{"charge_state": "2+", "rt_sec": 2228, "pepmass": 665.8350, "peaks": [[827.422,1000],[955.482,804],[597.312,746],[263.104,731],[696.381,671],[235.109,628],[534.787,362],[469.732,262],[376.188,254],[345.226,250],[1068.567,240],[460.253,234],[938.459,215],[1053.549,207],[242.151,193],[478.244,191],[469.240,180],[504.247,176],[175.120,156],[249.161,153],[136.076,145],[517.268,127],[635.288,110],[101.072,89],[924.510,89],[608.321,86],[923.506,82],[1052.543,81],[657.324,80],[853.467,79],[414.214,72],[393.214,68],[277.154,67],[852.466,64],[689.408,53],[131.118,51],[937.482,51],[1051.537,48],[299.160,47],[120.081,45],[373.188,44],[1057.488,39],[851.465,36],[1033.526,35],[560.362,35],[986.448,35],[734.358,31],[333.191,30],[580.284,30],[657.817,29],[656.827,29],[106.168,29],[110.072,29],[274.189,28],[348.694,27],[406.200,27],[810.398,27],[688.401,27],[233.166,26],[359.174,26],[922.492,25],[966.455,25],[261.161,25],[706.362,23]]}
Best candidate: DFLQMVHDAVR
Confidence in the match: near certain, 99%
Bonds covered: 10 of 10; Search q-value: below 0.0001; Protein: 2-amino-3,7-dideoxy-D-threo-hept-6-ulosonate synthase (DVU_0460, Q72EV8); Location: 211-221; Organism: Nitratidesulfovibrio vulgaris; Neutral mass: 1329.655 Da
Annotated peaks: 101.072 -> Q immonium; 110.072 -> H immonium; 120.081 -> F immonium; 175.120 -> y1+; 233.166 -> FL-CO internal; 235.109 -> a2+; 242.151 -> LQ internal; 261.161 -> FL internal; 263.104 -> b2+; 274.189 -> y2+; 299.160 -> y5++; 345.226 -> y3+; 348.694 -> y6++; 359.174 -> QMV internal; 376.188 -> b3+; 414.214 -> y7++; 460.253 -> y4+; 469.240 -> y8-H2O++; 469.732 -> y8-NH3++; 478.244 -> y8++; 504.247 -> b4+; 534.787 -> y9++; 580.284 -> y5-NH3+; 597.312 -> y5+; 608.321 -> y10++; 635.288 -> b5+; 656.827 -> prec-H2O++; 657.324 -> prec-NH3++; 696.381 -> y6+; 706.362 -> a6+; 734.358 -> b6+; 810.398 -> y7-NH3+; 827.422 -> y7+; 938.459 -> y8-NH3+; 955.482 -> y8+; 986.448 -> b8+; 1051.537 -> y9-NH3+; 1057.488 -> b9+; 1068.567 -> y9+
Probable co-eluting peptide: YLEAYEILTGR, charge 2, m/z 664.35; its peaks: 277.154 -> b2+; 333.191 -> y3+; 406.200 -> b3+; 688.401 -> y6+; 851.465 -> y7+

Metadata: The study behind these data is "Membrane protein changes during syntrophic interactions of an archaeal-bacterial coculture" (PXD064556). Species in the dataset: Nitratidesulfovibrio vulgaris str. Hildenborough and Methanococcus maripaludis S2. Sample conditions: material: whole cells; medium: CCMA medium, anaerobic, 37 °C; time: stationary phase. Proteins were subjected to digestion with trypsin. Mass spectrometer Orbitrap Exploris 480, fragmentation HCD.